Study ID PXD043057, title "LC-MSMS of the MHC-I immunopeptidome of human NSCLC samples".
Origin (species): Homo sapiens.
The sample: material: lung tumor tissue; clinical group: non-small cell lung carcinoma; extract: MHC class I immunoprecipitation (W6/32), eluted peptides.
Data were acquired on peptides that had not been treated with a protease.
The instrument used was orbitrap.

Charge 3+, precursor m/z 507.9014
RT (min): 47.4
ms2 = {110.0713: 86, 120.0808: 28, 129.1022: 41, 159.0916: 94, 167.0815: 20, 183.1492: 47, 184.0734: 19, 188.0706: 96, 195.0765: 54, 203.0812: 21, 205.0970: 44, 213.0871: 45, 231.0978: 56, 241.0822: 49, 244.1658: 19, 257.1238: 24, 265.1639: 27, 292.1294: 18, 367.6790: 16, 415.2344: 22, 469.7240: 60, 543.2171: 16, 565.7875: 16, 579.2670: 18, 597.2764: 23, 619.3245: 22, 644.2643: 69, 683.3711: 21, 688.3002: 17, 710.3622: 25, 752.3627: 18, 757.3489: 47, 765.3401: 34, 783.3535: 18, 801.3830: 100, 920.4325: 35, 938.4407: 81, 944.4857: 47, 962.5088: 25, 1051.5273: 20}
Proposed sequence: EEDPIHLRCHSW
Probability correct: 0.99
Not ruled out: none in contention
Calculated mass: 1520.6830 Da; Backbone bonds with an ion: 6 of 11; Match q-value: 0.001; Neutral mass: 1520.682 Da; Residues the ladder does not order: E1-P4, R8-H10
Fragment matches: 110.0713 is immonium H | 159.0916 is immonium W | 205.0970 is y1 | 213.0871 is int. DP | 231.0978 is a2 | 241.0822 is b2-H2O | 292.1294 is y2 | 469.7240 is y7 2+ | 565.7875 is y9-H2O 2+ | 688.3002 is y5 | 801.3830 is y6 | 920.4325 is y7-H2O | 938.4407 is y7 | 1051.5273 is y8